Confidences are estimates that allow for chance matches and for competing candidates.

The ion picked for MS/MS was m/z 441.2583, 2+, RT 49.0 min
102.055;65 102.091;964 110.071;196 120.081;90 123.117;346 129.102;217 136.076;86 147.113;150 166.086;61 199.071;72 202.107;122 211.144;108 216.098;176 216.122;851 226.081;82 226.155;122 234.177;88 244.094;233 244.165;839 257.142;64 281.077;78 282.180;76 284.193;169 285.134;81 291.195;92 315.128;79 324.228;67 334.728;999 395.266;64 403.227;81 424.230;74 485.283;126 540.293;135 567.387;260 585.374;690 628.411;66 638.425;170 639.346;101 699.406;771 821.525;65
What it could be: {"NEAPLIPK": 0.99}
PTMs: none; Molecular formula: C40H68N10O12; Theoretical neutral mass: 880.5018 Da; Precursor error: +0.3 ppm; Explained intensity: 30%; Backbone bonds with an ion: 4 of 7; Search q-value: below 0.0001; Precursor neutral mass: 880.502 Da; Order taken from the database: N1-E2, P4-I6
Labelled peaks: immonium E = 102.055, y1-18 = 129.102, y1 = 147.113, a2 = 216.098, b2-18 = 226.081, y2-18 = 226.155, b2 = 244.094, y2 = 244.165, APL internal = 282.180, y5^2+ = 284.193, b3 = 315.128, PLI internal = 324.228, APLI internal = 395.266, y5 = 567.387, y6 = 638.425

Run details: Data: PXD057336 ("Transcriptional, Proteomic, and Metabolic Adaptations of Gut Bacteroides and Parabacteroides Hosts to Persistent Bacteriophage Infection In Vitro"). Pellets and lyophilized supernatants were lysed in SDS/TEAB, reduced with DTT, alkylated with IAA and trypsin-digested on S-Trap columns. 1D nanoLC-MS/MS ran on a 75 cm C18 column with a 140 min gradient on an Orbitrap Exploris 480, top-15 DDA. Proteolysis: trypsin. Data were collected with HCD fragmentation on Orbitrap Exploris 480.